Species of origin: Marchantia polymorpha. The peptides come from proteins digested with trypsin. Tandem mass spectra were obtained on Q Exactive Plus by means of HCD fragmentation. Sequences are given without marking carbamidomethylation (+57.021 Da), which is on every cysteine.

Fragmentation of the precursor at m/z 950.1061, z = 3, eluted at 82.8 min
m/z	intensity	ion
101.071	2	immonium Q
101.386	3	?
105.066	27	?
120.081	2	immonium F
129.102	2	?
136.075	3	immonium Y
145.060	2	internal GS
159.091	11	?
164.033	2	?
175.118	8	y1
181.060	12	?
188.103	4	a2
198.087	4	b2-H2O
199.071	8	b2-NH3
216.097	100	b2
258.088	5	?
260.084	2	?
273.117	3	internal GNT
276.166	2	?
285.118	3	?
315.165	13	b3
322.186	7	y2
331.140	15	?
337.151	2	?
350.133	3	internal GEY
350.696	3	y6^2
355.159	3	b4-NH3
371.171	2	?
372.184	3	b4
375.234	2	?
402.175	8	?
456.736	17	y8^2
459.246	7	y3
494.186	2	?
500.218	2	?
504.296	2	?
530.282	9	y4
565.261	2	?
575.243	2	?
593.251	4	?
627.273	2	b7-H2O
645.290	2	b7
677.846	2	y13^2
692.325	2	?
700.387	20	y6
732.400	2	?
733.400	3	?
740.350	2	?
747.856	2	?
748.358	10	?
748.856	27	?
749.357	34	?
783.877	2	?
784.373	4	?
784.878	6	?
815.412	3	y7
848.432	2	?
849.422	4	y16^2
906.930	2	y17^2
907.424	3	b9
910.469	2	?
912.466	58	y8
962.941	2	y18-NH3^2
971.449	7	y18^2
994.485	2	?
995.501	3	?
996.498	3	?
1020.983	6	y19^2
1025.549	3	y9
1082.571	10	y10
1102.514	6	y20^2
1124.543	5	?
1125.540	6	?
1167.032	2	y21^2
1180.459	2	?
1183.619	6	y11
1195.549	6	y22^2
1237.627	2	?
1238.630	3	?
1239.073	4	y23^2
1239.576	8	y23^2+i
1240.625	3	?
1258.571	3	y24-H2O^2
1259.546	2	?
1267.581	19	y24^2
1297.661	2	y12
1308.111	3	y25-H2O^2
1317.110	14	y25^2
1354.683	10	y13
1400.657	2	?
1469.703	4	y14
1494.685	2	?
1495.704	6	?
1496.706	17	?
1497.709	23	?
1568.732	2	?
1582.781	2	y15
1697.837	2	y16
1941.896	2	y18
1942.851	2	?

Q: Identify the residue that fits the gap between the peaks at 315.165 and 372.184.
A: Gap of 57.019 observed, consistent with residue mass 57.021 for glycine (G).

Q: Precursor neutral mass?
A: The m/z less the proton mass (1.00728), all multiplied by 3, is 2847.296 Da.

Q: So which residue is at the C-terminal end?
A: R, arginine.

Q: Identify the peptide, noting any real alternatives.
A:
* SQVGSGEYVEDDLDGNTGLPDGLAHFR 0.99

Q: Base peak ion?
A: m/z: 216.097 | Ion: b2 | Description: the first 2 residues (SQ), charge 1+

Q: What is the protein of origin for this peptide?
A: Exportin-1/Importin-beta-like domain-containing protein (AXG93_812s1210, A0A176W0B0), residues 390 to 416.

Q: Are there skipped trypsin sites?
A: Zero missed sites.

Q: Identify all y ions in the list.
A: y1, y2, y3, y4, y6, y7, y8, y9, y10, y11, y12, y13, y14, y15, y16, y17, y18, y19, y20, y21, y22, y23, y24 and y25.